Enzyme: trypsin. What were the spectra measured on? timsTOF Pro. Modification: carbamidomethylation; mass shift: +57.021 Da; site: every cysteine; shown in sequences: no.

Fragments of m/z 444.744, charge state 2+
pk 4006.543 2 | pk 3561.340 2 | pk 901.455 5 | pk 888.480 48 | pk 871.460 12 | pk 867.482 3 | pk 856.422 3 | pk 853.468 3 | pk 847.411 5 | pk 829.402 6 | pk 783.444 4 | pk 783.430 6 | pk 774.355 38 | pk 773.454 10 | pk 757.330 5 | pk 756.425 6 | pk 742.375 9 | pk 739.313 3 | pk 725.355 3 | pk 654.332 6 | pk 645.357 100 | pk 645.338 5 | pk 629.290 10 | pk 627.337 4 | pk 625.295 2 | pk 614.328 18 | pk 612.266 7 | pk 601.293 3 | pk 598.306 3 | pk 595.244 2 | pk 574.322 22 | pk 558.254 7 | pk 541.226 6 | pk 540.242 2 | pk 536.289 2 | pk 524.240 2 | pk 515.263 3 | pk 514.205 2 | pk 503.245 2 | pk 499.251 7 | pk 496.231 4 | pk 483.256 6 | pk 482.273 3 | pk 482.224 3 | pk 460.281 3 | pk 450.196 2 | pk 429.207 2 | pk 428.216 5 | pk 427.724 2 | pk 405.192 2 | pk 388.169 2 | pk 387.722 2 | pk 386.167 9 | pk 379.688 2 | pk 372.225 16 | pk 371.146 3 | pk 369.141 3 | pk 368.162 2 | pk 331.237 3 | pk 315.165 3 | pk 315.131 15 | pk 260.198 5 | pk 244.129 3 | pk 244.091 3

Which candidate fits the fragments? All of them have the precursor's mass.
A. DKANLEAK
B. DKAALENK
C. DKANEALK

C = DKANEALK. Match counts for b and y ions: 8 for A, 6 for B and 12 for C.

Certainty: 0.99
Annotation: 260.198 = y2, 331.237 = y3, 460.281 = y4, 574.322 = y5, 645.357 = y6, 773.454 = y7, 244.129 = b2, 315.165 = b3, 429.207 = b4, 558.254 = b5, 629.290 = b6, 742.375 = b7, 627.337 = y6-18, 756.425 = y7-17, 540.242 = b5-18, 541.226 = b5-17, 612.266 = b6-17, 725.355 = b7-17, 601.293 = a6, 888.480 = parent, 315.131 = int ANE, 386.167 = int ANEA, 428.216 = int NEAL